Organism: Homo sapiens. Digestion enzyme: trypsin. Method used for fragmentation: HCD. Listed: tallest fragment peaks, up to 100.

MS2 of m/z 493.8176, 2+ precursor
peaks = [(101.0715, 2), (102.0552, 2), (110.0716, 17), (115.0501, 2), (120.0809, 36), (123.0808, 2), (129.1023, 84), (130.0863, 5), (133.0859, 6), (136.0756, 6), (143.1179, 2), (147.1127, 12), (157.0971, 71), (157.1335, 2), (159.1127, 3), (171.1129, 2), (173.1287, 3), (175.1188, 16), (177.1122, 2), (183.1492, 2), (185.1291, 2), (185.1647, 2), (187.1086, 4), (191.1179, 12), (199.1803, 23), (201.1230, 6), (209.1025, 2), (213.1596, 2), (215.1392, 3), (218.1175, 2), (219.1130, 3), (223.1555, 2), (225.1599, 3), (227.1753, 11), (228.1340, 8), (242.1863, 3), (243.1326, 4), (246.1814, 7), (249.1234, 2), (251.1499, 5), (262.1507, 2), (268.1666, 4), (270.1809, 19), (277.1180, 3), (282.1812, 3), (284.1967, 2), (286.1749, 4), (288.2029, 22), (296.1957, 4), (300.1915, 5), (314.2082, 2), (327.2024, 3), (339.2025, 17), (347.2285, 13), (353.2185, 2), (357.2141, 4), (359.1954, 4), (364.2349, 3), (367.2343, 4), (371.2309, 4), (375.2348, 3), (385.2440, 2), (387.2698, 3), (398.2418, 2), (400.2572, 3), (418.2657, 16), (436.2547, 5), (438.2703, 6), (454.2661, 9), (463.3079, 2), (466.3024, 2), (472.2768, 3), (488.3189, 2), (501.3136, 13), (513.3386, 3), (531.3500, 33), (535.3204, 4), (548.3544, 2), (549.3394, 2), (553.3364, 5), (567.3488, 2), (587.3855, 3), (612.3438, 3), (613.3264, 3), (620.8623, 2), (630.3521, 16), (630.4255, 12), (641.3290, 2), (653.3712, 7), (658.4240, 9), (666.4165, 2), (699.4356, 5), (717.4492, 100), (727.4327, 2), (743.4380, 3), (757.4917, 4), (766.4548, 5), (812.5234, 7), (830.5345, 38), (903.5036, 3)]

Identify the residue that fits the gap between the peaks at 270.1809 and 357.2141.
gap=87.0332; residue=serine (S); residue mass=87.0320

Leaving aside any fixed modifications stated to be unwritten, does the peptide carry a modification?
Yes, report carbamylation on the N-terminus.

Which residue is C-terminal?
Lysine (K)

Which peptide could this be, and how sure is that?
[Carbamyl]-LLSVLATVK
Estimated probability: 0.99

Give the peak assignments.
{"y7": 717.4492, "a1": 129.1023, "b1": 157.0971, "y8": 830.5345, "y5": 531.3500, "b2": 270.1809, "b3-H2O": 339.2025, "y4": 418.2657, "y3": 347.2285, "y1": 147.1127, "y8-H2O": 812.5234, "y2": 246.1814, "b4-H2O": 438.2703, "y4-NH3²⁺": 201.1230, "y1-NH3": 130.0863, "int LSV": 300.1915, "y7-H2O": 699.4356, "int SVLA": 371.2309, "int SV": 187.1086, "int LAT": 286.1749, "int LAT-H2O": 268.1666, "b3": 357.2141, "y4-H2O": 400.2572, "int SV-CO": 159.1127, "int LSV-H2O": 282.1812, "y5-H2O": 513.3386, "a2": 242.1863, "int VL": 213.1596, "int LA": 185.1291, "int VLAT": 385.2440, "int VL-CO": 185.1647, "int LA-CO": 157.1335, "int VLA": 284.1967}

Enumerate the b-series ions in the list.
b1, b2 and b3.

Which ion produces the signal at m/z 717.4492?
m/z 717.4492 is y7: the last 7 residues (SVLATVK), charge 1+.

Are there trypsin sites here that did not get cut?
It has none.

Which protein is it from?
Glycosaminoglycan xylosylkinase (FAM20B, O75063), residues 379 to 387.